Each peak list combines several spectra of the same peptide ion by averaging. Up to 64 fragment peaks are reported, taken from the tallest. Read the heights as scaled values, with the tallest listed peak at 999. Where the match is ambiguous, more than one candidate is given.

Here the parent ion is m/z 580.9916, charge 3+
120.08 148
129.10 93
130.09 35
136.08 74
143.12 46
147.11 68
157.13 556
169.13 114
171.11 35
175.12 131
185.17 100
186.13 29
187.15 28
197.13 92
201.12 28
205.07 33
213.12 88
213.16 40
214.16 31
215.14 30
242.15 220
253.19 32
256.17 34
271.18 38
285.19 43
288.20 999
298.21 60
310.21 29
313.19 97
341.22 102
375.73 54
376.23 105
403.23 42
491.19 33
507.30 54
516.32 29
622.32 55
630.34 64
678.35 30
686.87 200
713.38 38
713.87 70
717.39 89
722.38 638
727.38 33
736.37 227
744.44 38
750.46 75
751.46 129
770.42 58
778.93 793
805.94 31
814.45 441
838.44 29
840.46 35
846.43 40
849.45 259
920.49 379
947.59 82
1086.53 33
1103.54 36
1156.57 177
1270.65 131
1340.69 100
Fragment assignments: 157.13 a2 | 175.12 y1 | 256.17 int. AIA | 271.18 y2-NH3 | 288.20 y2 | 298.21 b3 | 375.73 b7-NH3++ | 403.23 y3 | 516.32 y4 | 678.35 y11-NH3++ | 686.87 y11++ | 713.38 y12-H2O++ | 713.87 y12-NH3++ | 717.39 y6 | 722.38 y12++ | 750.46 b7-NH3 | 770.42 y13-NH3++ | 778.93 y13++ | 805.94 y14-NH3++ | 814.45 y14++ | 846.43 y7 | 1103.54 y9
Peptide: LAIALREQESNLDLR
Confidence: almost certain, 99%
Modified residues: none | Elemental formula: C74H129N23O25 | Calculated monoisotopic mass: 1739.9530 Da | From protein: Protein YchN (ychN, P0AB52)

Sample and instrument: The sample was prepared from Escherichia coli. Note that fragmentation was by HCD.